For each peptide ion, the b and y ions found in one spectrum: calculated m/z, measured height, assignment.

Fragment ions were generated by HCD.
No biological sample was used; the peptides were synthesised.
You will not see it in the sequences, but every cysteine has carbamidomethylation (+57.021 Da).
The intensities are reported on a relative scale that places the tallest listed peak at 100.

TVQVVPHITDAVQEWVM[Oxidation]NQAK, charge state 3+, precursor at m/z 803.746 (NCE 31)
147.113/26% y1
201.123/76% b2
218.150/31% y2
329.182/71% b3
346.208/12% y3
428.250/40% b4
460.251/38% y4
527.319/10% b5
575.271/7% y9^2
581.317/17% b11^2
607.287/86% y5
706.355/100% y6
759.402/7% b14^2
874.515/14% b8
892.435/86% y7
893.433/52% y15^2
941.959/57% y16^2
991.494/36% y17^2
1021.477/71% y8
1090.589/17% b10
1096.544/33% b19^2
1149.536/40% y9
1161.626/43% b11
1248.604/7% y10
1260.695/43% b12
1319.641/10% y11
1388.753/7% b13
1434.668/10% y12
1517.796/19% b14
1535.716/17% y13
1648.800/10% y14

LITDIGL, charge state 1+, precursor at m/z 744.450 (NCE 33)
189.123/8% y2
227.175/64% b2
302.207/13% y3
328.223/12% b3
443.250/100% b4
518.282/6% y5
556.334/8% b5
613.356/6% b6

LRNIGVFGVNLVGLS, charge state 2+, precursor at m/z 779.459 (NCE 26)
106.050/1% y1
219.134/15% y2
276.155/11% y3
375.224/17% y4
478.787/7% b9^2
488.308/4% y5
497.319/11% b4
535.809/54% b10^2
554.341/5% b5
592.351/100% b11^2
602.351/7% y6
641.885/24% b12^2
653.409/34% b6
670.396/47% b13^2
726.938/16% b14^2
758.441/2% y8
800.478/16% b7
857.499/6% b8
905.509/8% y9
956.568/24% b9
1070.611/18% b10
1183.695/27% b11
1282.763/22% b12
1339.784/20% b13

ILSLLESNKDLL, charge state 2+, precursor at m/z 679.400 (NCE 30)
132.102/20% y1
227.175/100% b2
245.186/14% y2
314.207/67% b3
427.292/26% b4
488.308/12% y4
540.376/6% b5
557.311/18% b10^2
566.316/2% y10^2
602.351/11% y5
613.853/2% b11^2
669.418/2% b6
689.383/35% y6
818.425/39% y7
870.493/10% b8
931.509/38% y8
1044.594/11% y9
1113.615/52% b10
1131.626/52% y10
1226.699/11% b11
1244.710/7% y11

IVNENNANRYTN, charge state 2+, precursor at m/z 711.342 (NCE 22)
133.061/7% y1
213.160/60% b2
234.108/32% y2
327.203/24% b3
397.172/19% y3
456.245/19% b4
513.260/14% b9^2
548.244/2% y9^2
553.273/17% y4
570.288/11% b5
594.791/32% b10^2
605.266/72% y10^2
645.315/100% b11^2
654.800/16% y11^2
667.316/35% y5
684.331/10% b6
738.353/30% y6
755.368/8% b7
852.396/23% y7
869.411/4% b8
966.439/35% y8
1025.512/20% b9
1095.481/20% y9
1188.576/22% b10
1209.524/59% y10
1289.623/3% b11
1308.593/3% y11

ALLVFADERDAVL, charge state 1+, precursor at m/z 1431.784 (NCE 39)
185.128/64% b2
231.170/3% y2
298.213/100% b3
397.281/26% b4
544.349/3% b5
573.336/28% y5
702.378/80% y6
817.405/4% y7
1015.557/8% b9
1130.584/24% b10
1201.621/4% b11

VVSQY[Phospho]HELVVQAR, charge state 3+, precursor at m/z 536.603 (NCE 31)
175.119/4% y1
199.144/11% b2
246.156/3% y2
374.215/7% y3
473.283/14% y4
476.272/4% y8^2
572.352/11% y5
597.787/13% y9^2
661.816/4% y10^2
685.436/11% y6
705.332/100% y11^2
754.867/18% y12^2
814.478/10% y7
951.537/8% y8
1036.450/3% b8
1194.567/3% y9

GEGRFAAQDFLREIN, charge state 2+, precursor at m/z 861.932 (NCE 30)
133.061/4% y1
187.071/3% b2
244.093/1% b3
246.145/2% y2
400.194/11% b4
466.715/2% b9^2
531.289/2% y4
547.262/3% b5
596.791/2% b11^2
618.299/3% b6
644.373/3% y5
674.841/17% b12^2
739.363/33% b13^2
740.389/2% y12^2
768.900/100% y13^2
791.441/50% y6
795.905/39% b14^2
906.468/5% y7
932.422/63% b9
1034.526/3% y8
1079.490/5% b10
1105.564/7% y9
1176.601/7% y10
1192.575/6% b11
1323.669/7% y11

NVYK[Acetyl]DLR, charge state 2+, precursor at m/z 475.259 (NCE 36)
175.119/20% y1
214.119/14% b2
288.203/97% y2
368.703/4% y5^2
377.182/2% b3
403.230/17% y3
573.336/34% y4
736.399/100% y5
835.467/5% y6

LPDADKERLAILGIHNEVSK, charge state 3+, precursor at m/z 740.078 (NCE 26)
234.145/33% y2
555.301/67% b10^2
611.843/67% b11^2
668.385/67% b12^2
696.896/33% b13^2
713.358/33% y6
883.463/67% y8
996.547/33% y9
1004.545/100% y18^2
1053.071/67% y19^2

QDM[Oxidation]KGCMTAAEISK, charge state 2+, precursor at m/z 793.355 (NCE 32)
147.113/35% y1
234.145/100% y2
244.093/14% b2
347.229/41% y3
520.204/8% b9^2
547.309/19% y5
598.294/16% y11^2
618.346/12% y6
620.244/19% b11^2
671.812/35% y12^2
719.393/19% y7
850.434/14% y8
968.363/8% b8
1010.465/19% y9
1067.486/60% y10
1239.480/11% b11

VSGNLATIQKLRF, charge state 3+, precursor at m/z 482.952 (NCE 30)
166.086/12% y1
187.108/13% b2
322.187/8% y2
358.172/1% b4
402.758/1% y6^2
435.271/8% y3
453.282/7% y7^2
488.801/15% y8^2
545.343/12% y9^2
563.366/10% y4
602.364/9% y10^2
630.875/43% y11^2
674.391/100% y12^2
691.425/20% y5
804.509/14% y6
905.557/31% y7
976.594/27% y8
1089.678/3% y9

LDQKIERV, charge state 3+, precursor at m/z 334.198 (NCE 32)
118.086/4% y1
229.118/3% b2
274.187/18% y2
322.708/10% y5^2
386.737/2% y6^2
403.230/48% y3
444.251/7% y7^2
485.272/2% b4
516.314/100% y4
644.409/56% y5